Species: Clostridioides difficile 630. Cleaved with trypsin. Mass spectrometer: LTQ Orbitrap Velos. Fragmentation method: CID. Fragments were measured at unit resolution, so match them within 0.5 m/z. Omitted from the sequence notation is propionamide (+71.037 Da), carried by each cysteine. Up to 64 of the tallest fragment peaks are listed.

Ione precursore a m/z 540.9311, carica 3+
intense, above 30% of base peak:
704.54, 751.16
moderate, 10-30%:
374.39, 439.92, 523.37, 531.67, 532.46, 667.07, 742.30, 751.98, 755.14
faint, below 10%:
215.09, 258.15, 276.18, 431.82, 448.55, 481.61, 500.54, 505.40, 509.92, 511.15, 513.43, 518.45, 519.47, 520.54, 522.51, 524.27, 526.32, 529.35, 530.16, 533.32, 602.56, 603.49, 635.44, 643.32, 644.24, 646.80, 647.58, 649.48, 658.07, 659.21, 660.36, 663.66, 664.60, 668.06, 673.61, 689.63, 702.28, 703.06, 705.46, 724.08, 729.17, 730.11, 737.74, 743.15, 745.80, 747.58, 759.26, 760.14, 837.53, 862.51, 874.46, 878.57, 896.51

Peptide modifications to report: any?
No modifications to list.

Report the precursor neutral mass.
Computed: 1619.771 Da. Method: (m/z − 1.00728) × 3.

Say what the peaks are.
667.07 is y_11++ | 374.39 is y_6++ | 742.30 is b_6-NH3 | 724.08 is y_12++ | 431.82 is y_7++ | 660.36 is b_5 | 276.18 is y_2 | 874.46 is b_7 | 862.51 is y_7 | 258.15 is y_2-H2O | 759.26 is b_6

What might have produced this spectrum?
CNEELVDTKLEEK
Probability correct: 0.99

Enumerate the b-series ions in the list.
b5, b6 and b7.

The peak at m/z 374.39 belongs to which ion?
It is y_6++ at m/z 374.39: the last 6 residues (TKLEEK), charge 2+.

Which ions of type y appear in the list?
y2, y6, y7, y11 and y12.

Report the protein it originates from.
Isoleucine--tRNA ligase (ileS, Q182V2), residues 785 to 797.